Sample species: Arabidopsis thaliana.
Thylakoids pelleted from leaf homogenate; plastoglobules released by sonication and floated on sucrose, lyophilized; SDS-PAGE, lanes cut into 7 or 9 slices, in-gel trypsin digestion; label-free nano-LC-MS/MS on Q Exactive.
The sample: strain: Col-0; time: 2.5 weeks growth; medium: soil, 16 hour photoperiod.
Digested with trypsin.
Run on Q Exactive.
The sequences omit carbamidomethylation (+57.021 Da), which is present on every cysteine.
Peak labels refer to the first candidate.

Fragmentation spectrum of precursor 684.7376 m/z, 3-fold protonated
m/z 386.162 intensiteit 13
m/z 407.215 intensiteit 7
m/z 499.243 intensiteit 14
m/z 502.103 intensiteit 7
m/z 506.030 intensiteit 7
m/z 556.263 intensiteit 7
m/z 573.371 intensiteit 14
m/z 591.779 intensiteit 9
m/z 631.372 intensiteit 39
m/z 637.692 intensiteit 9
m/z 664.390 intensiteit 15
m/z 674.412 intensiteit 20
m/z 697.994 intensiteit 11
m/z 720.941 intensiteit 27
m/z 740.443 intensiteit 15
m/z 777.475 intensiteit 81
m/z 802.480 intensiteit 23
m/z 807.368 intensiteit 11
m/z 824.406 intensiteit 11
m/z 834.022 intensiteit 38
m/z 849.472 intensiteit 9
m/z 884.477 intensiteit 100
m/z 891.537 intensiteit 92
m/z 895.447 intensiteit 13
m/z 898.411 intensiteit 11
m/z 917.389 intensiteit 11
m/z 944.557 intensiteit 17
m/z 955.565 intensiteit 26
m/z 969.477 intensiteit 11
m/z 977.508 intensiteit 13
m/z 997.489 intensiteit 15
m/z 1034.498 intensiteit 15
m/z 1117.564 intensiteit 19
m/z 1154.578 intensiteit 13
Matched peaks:
  386.162 b4+
  499.243 b5+
  664.390 y13++
  720.941 y14++
  777.475 y15++
  834.022 y16++
  884.477 y9-NH3+
  891.537 y17++
  944.557 b19-H2O++
  955.565 y18++
Candidate sequences: {"AAQDILLARAKANSLAQLGK": "very likely"}
PTMs: none | Chemical formula: C89H158N28O27 | Precursor mass error: +2.8 ppm | Intensity explained: 57% | From protein: Fructose-bisphosphate aldolase 1, chloroplastic (FBA1, Q9SJU4) | Organism: Arabidopsis thaliana | Measured neutral mass: 2051.191 Da | Residues the ladder does not order: A8-K20